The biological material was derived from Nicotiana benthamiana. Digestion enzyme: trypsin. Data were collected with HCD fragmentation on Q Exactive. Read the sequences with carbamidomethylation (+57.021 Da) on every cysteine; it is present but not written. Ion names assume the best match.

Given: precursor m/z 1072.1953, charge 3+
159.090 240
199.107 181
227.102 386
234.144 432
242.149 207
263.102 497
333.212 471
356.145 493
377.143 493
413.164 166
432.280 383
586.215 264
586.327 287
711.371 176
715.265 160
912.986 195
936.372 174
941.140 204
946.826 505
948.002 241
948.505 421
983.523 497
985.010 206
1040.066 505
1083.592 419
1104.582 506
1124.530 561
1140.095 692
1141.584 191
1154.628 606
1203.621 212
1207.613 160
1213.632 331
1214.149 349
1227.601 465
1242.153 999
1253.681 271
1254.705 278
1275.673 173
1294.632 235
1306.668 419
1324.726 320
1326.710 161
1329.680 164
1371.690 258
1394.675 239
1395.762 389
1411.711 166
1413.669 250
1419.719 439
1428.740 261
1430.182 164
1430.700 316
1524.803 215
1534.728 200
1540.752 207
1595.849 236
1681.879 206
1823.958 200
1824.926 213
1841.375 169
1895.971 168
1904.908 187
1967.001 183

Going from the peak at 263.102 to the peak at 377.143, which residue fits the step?
The gap amounts to 114.041; the matching residue is asparagine (N) at residue mass 114.043.

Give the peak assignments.
y(2) at 234.144 | y(3) at 333.212 | y(4) at 432.280 | y(9) at 1083.592 | y(10) at 1154.628 | y(11) at 1253.681 | y(12) at 1324.726 | y(13) at 1395.762 | y(14) at 1524.803 | y(15) at 1595.849 | y(17) at 1823.958 | y(18)++ at 948.002 | y(19)++ at 983.523 | y(20)++ at 1040.066 | y(21)++ at 1104.582 | y(22)++ at 1140.095 | y(23)++ at 1213.632 | y(24)++ at 1242.153 | y(25)++ at 1306.668 | y(27)++ at 1419.719 | b(2) at 263.102 | b(3) at 377.143 | b(8) at 936.372 | b(29)++ at 1534.728 | b(5)-NH3 at 586.215 | int PE-CO at 199.107 | int PE at 227.102 | int QL at 242.149 | int PEE at 356.145 | int PEEG at 413.164 | y(18)++ 13C at 948.505

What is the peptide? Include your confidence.
* FDNPEEGFAELAADLAEAAVAHCQLIVVSK, 0.99

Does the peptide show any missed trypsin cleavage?
No site was missed.